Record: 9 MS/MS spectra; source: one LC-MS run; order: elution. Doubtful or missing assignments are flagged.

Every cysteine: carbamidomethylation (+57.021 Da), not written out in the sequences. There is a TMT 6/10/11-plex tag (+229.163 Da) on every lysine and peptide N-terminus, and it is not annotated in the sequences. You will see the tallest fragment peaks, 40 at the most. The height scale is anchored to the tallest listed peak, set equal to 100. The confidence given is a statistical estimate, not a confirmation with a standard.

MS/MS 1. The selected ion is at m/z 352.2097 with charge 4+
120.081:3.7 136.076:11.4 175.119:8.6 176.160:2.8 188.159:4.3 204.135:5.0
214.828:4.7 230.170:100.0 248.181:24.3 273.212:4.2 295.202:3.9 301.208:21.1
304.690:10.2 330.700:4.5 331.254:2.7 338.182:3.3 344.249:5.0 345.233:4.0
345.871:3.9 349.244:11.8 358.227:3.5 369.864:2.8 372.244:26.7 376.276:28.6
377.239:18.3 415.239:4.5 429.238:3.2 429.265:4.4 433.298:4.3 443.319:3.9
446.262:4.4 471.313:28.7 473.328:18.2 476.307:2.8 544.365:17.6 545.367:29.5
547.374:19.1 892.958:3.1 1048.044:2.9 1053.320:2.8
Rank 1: no peptide assigned

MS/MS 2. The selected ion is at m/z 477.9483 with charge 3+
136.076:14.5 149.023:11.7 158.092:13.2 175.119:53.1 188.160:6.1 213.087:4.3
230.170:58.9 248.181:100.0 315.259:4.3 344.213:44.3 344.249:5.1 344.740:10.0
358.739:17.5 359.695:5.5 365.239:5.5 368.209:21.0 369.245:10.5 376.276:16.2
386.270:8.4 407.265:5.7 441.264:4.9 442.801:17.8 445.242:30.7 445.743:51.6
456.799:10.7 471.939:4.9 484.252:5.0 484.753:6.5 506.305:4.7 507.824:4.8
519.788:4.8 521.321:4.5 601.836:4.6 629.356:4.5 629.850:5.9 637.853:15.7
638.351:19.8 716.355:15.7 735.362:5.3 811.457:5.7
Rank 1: KEPVETDR - 0.45 / EKPEVTDR - 0.05 / another sequence or form - 0.50
The fragments do not clearly separate these candidates.
Ion assignments for the first candidate: 158.09: y(1)-NH3 | 175.12: y(1) | 230.17: cleaved tag | 358.74: b(2)++ | 407.27: b(3)++ | 456.80: b(4)++ | 471.94: precursor-H2O+++ | 521.32: b(5)++ | 629.36: b(7)++ | 716.36: y(6)

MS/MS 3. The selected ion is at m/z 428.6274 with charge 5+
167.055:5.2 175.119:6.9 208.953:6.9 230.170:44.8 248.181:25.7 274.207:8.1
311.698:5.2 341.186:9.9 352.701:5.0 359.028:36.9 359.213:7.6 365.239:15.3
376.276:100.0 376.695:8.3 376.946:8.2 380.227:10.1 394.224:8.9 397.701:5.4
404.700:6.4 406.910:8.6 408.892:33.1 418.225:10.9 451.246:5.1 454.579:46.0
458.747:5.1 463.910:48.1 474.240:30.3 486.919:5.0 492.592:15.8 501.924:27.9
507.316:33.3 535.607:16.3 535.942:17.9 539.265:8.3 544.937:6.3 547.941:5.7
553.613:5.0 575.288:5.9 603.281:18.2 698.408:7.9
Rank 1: unknown

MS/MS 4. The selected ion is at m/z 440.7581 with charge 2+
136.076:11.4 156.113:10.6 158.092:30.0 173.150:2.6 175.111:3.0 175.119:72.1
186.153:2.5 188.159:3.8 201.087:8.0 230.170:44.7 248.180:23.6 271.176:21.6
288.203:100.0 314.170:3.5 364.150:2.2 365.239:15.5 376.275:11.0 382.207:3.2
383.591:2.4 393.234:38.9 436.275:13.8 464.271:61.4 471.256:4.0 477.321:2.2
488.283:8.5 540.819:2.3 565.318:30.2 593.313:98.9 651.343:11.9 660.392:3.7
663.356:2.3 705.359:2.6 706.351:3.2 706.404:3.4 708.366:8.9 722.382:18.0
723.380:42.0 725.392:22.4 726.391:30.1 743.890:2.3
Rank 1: none found

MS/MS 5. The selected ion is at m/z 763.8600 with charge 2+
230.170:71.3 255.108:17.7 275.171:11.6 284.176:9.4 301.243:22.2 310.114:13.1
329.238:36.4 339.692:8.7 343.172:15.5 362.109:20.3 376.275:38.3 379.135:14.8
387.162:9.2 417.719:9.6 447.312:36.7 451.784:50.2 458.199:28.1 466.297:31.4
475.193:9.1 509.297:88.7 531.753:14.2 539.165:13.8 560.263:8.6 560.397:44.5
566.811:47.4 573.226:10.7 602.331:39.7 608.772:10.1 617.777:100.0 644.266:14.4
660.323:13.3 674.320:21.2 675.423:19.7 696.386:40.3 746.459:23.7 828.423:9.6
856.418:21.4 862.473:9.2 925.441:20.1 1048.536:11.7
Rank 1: unassigned

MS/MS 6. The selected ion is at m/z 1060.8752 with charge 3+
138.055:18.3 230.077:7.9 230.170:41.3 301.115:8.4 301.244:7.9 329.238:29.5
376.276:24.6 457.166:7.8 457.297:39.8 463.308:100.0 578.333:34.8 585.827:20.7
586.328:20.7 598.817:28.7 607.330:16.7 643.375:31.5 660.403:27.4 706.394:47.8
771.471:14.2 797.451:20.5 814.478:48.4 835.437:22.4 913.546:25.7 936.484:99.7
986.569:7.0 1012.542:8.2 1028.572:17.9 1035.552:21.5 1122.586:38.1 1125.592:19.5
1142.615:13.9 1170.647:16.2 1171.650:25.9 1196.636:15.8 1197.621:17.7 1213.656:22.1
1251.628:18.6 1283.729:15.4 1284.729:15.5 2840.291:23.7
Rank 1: none found

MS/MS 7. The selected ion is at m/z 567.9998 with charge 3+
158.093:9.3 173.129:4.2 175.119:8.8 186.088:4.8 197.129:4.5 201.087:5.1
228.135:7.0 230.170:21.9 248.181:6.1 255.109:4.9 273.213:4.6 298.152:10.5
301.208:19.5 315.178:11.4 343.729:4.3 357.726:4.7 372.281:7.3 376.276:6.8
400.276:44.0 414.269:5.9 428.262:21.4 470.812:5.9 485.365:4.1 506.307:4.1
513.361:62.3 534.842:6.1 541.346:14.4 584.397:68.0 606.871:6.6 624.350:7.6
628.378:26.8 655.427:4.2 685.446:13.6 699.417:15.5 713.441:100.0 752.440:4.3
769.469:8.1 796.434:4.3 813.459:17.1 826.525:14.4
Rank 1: GLLDCARRILER picked at isotope +1 - 0.45 / LIQEIENEQK - 0.15 / another sequence or form - 0.40
The fragments do not clearly separate these candidates.
Ion assignments for the first candidate: 158.09: y(1)-NH3 | 175.12: y(1) | 230.17: cleaved tag | 372.28: a(2) | 400.28: b(2) | 485.37: a(3) | 513.36: b(3) | 699.42: b(10)++

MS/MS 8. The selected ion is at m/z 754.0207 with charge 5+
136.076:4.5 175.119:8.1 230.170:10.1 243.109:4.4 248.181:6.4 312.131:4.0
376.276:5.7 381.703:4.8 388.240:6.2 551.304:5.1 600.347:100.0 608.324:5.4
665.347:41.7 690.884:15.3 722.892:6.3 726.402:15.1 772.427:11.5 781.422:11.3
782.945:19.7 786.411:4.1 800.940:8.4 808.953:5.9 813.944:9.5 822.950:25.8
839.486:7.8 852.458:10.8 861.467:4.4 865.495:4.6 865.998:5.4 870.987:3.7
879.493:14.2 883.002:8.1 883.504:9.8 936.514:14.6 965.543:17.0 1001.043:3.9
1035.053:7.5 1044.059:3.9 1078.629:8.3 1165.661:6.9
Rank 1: no confident match

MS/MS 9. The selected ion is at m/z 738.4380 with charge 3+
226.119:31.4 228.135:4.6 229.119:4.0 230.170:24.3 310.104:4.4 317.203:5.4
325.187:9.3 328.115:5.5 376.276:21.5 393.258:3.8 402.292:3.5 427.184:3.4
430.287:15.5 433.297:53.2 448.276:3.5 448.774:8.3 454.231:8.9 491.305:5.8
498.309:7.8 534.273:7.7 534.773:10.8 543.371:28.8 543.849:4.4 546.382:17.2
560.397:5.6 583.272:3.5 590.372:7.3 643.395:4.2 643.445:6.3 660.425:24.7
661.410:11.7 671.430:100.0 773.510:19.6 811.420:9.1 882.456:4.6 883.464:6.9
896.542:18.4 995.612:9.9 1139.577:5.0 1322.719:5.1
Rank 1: no confident match

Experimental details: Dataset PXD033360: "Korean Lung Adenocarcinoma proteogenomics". The sample comes from Homo sapiens. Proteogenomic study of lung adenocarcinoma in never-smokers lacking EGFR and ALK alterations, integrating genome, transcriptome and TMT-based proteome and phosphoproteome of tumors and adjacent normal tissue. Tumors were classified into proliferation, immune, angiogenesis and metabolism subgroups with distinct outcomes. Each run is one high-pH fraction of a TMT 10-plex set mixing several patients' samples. The proteins underwent trypsin digestion. MS/MS on Q Exactive, fragmentation by HCD.